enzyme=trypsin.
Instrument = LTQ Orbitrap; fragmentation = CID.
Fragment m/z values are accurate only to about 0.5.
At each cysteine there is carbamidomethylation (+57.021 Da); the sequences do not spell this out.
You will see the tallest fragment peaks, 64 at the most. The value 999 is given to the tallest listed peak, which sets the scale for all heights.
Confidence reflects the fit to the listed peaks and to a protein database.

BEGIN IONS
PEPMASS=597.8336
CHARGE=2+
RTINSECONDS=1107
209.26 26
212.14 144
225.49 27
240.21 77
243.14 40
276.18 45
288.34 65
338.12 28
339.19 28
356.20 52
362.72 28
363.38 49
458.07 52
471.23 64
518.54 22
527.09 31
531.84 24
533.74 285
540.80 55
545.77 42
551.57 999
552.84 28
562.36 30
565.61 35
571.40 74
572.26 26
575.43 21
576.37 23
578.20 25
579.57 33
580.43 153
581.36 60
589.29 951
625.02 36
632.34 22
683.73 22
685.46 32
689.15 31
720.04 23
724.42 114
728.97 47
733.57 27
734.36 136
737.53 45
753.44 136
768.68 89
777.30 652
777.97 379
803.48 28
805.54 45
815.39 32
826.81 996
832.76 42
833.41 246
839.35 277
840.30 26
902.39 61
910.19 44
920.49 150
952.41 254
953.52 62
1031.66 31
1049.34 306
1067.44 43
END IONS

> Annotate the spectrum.
288.34 = y(2) +LR | 724.42 = y(6) | 839.35 = y(7) +D | 952.41 = y(8) +L | 243.14 = b(2) +NK | 356.20 = b(3) +L | 471.23 = b(4) +D | 737.53 = b(6) +EH | 338.12 = b(3)-H2O | 339.19 = b(3)-NH3 | 777.30 = b(7)-NH3 | 589.29 = precursor-H2O^2 | 840.30 = y(7) 13C | 953.52 = y(8) 13C

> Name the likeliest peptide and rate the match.
NKLDEHGLLR 99%

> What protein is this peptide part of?
Ribonuclease J (rnj, A0A2T5IRA8), residues 107 to 116.

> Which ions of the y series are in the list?
y2, y6, y7 and y8.

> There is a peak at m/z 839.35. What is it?
The signal at m/z 839.35 corresponds to y(7), namely the last 7 residues (DEHGLLR), charge 1+.

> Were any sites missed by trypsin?
After K2; 1 in total.